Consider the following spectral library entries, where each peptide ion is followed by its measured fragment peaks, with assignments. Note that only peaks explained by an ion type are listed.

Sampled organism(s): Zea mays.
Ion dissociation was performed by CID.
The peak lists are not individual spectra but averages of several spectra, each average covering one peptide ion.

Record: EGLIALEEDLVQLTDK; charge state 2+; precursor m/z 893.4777
300.148 <86> = b3; 355.226 <14> = internal-GLIA; 363.181 <25> = y3; 385.238 <32> = a4; 395.223 <32> = b4-H2O; 413.231 <49> = b4
456.275 <35> = a5; 466.258 <43> = y8^2; 476.265 <42> = y4; 484.269 <87> = b5; 569.357 <29> = a6; 579.342 <19> = b6-H2O
597.351 <52> = b6; 604.320 <68> = y5; 703.391 <48> = y6; 708.380 <17> = b7-H2O; 726.389 <36> = b7; 743.894 <19> = y13^2
744.393 <26> = y13^2 M+1; 816.472 <31> = y7; 855.436 <17> = b8; 884.460 <19> = prec-H2O^2; 931.496 <41> = y8; 970.460 <19> = b9
1060.536 <77> = y9; 1083.541 <15> = b10; 1189.578 <100> = y10; 1302.663 <60> = y11; 1373.698 <52> = y12
Conf.: 99%